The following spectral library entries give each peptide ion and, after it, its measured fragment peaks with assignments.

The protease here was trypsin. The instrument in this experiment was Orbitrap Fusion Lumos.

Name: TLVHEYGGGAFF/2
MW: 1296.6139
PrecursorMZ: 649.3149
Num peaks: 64
120.08 100 immonium F
129.10 36
130.09 10
136.08 31 immonium Y
143.12 9
147.11 17
157.13 6
158.09 8
159.09 10
166.09 21 y1
169.13 5
171.11 6
173.13 36
175.12 51
183.11 5
183.15 6
185.13 7
185.16 6
187.14 24 a2
197.13 6 b2-H2O
197.16 6
199.11 7
199.18 5
201.12 16
215.14 12 b2
219.11 8
221.13 4
227.10 9
229.12 6
233.13 4
242.15 9
251.10 5
261.12 4
267.11 6
271.18 23
279.10 4
313.15 12 y2
341.19 7
342.21 5
346.18 5
362.12 19
447.20 6
451.27 7 b4
475.21 5
538.30 5
580.31 15 b5
631.31 9
636.36 8
701.33 5
743.37 8 b6
748.39 6
782.36 6
841.41 7
842.39 4
873.44 4
886.43 6
914.43 27 b9
925.42 5
957.48 12 a10
968.45 8
985.47 34 b10
1065.46 5
1082.49 14
1132.54 5 b11
Assignment confidence: 99%

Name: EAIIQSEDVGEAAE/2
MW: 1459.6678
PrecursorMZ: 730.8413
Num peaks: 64
129.10 90
130.05 19 y1-H2O
130.09 25
136.08 60
143.08 19
147.11 35
148.06 100 y1
159.08 15
159.09 16
169.13 15
173.09 27 a2
173.13 20
175.12 39
183.11 16
183.15 12
185.17 20
187.07 39
187.11 12
187.15 14
197.13 19
199.18 17
201.09 70 b2
201.12 30
213.09 13
213.16 15
215.14 12
219.10 74 y2
226.12 14
227.10 13
227.18 13
242.15 26
258.11 34 internal GEA
258.14 15
261.12 18
268.17 15
283.14 14
290.14 14 y3
296.16 12 b3-H2O
296.20 15
304.17 14
310.21 16
314.17 46 b3
322.19 14
329.15 19 internal GEAA
332.11 14 internal SED
409.25 18 b4-H2O
427.26 14 b4
460.17 27 internal QSED
487.26 12
555.32 19 b5
559.23 12
573.26 13
868.41 15 b8-H2O
874.42 35
875.40 14
886.41 44 b8
985.48 18 b9
987.52 12
1024.48 14
1042.50 23 b10
1047.53 20
1100.58 12
1146.59 15
1188.62 14
Assignment confidence: 99%